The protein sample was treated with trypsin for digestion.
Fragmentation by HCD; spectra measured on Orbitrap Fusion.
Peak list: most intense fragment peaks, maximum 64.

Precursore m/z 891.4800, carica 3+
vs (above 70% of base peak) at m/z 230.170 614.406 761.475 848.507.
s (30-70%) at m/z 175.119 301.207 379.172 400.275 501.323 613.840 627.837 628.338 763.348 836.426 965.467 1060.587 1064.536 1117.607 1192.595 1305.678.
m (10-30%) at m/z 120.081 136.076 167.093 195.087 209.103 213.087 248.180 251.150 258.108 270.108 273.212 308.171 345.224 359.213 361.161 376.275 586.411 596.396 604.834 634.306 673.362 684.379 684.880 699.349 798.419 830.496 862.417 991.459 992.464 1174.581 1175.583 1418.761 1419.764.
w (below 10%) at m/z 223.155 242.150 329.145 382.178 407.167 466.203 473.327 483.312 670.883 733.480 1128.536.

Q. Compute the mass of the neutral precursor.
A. With 1.00728 as the proton mass, (m/z − 1.00728) × 3 = 2671.418 Da.

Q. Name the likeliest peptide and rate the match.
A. (tmt)-AVTIFSPDGHLLQVEYAQEAVR
Estimated confidence: firm

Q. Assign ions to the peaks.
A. 848.507 -> b6; 230.170 -> whole tag; 761.475 -> b5; 614.406 -> b4; 1117.607 -> b9; 1305.678 -> y11; 501.323 -> b3; 628.338 -> b10^2 M+1; 627.837 -> b10^2; 1192.595 -> y10; 1064.536 -> y9; 965.467 -> y8; 175.119 -> y1; 836.426 -> y7; 400.275 -> b2; 1060.587 -> b8; 301.207 -> b1; 1419.764 -> y12 M+1; 167.093 -> int(GH-CO); 1418.761 -> y12; 345.224 -> y3; 120.081 -> imm(F); 673.362 -> y6; 684.880 -> b11^2 M+1; 684.379 -> b11^2; 596.396 -> b4-H2O; 273.212 -> a1; 195.087 -> int(GH); 251.150 -> int(HL); 1175.583 -> y10-H2O M+1; 270.108 -> int(PDG); 213.087 -> int(PD); 308.171 -> int(GHL); 830.496 -> b6-H2O; 586.411 -> a4; 798.419 -> y14-NH3^2; 258.108 -> int(QE); 1174.581 -> y10-H2O; 136.076 -> imm(Y); 223.155 -> int(HL-CO); 407.167 -> int(PDGH); 473.327 -> a3; 733.480 -> a5; 483.312 -> b3-H2O; 329.145 -> int(AQE); 242.150 -> int(LQ)

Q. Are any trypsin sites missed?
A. Missed sites: 0.

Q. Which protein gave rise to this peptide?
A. Proteasome subunit alpha type-7-1 (Prosalpha4, P22769), residues 8 to 29.